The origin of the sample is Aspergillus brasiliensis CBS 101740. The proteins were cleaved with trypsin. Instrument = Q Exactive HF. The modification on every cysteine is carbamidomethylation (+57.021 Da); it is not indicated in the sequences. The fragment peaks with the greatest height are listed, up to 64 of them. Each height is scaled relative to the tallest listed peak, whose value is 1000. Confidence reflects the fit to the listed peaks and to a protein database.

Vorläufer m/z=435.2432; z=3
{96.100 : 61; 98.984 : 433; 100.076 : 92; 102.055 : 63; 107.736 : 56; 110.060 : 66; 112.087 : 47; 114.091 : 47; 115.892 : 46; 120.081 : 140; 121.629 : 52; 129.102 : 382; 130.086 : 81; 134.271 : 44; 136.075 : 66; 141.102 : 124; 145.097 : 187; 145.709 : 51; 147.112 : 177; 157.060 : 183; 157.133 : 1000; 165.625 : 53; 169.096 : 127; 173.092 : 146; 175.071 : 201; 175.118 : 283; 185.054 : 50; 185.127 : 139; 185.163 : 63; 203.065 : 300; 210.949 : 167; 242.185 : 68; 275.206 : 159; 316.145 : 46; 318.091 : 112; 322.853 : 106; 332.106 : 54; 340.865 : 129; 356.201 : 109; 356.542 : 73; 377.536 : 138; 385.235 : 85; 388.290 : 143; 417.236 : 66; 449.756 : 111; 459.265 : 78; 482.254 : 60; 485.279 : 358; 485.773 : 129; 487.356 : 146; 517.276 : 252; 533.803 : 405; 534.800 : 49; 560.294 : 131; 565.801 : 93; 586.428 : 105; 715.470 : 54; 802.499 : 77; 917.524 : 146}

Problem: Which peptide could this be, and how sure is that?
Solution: AISDDSEVVLKK
Certainty: 0.99

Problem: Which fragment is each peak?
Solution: 102.06 immonium E, 129.10 y1-H2O, 130.09 y1-NH3, 147.11 y1, 157.13 a2, 185.13 b2, 275.21 y2, 318.09 SDD internal, 332.11 DSE internal, 388.29 y3, 459.27 y8²⁺, 487.36 y4, 560.29 y10²⁺, 586.43 y5, 715.47 y6, 802.50 y7, 917.52 y8

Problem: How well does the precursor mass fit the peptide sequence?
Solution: The mass error is +3.6 ppm, as the calculated m/z is 435.2416.

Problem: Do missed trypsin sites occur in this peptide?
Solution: The chain stayed uncut after K11, which makes 1.

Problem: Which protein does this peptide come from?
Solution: Phosphatidylserine decarboxylase (ASPBRDRAFT_49221, A0A1L9U396), residues 191 to 202.

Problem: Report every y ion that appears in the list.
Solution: y1, y2, y3, y4, y5, y6, y7, y8 and y10.